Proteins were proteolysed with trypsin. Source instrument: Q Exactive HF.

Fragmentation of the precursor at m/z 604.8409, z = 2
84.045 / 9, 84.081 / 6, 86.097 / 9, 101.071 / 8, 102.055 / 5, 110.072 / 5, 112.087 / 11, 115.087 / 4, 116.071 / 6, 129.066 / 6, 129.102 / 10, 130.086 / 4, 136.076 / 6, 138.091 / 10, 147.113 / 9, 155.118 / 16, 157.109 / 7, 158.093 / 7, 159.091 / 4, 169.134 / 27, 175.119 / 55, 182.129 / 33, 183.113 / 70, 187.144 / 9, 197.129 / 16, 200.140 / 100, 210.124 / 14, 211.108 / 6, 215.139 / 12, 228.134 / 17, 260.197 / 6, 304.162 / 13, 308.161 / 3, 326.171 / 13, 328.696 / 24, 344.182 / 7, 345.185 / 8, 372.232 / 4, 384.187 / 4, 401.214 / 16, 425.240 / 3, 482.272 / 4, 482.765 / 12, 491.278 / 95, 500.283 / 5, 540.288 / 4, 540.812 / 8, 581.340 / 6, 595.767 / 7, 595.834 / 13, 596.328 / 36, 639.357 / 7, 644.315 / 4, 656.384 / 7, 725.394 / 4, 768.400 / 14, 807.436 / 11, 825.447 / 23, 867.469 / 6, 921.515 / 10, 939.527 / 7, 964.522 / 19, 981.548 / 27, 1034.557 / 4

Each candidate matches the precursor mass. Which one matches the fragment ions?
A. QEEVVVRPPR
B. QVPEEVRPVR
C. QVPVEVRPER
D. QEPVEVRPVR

Select C (QVPVEVRPER).

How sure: 0.98
Matched peaks:
* 84.045 = immonium E-18
* 101.071 = a1
* 102.055 = immonium E
* 112.087 = immonium R-17
* 157.109 = y1-18
* 158.093 = y1-17
* 169.134 = int. VP-28
* 175.119 = y1
* 197.129 = int. VP
* 200.140 = a2
* 210.124 = b2-18
* 211.108 = b2-17
* 228.134 = b2
* 304.162 = y2
* 308.161 = b3-17
* 326.171 = int. PVE
* 328.696 = y5^2+
* 384.187 = y3-17
* 401.214 = y3
* 425.240 = int. VPVE
* 482.272 = y8-18^2+
* 482.765 = y8-17^2+
* 491.278 = y8^2+
* 540.288 = y4-17
* 540.812 = y9^2+
* 581.340 = int. PVEVR
* 595.834 = p-18^2+
* 596.328 = p-17^2+
* 639.357 = y5-17
* 656.384 = y5
* 768.400 = y6-17
* 867.469 = y7-17
* 964.522 = y8-17
* 981.548 = y8
* 1034.557 = b9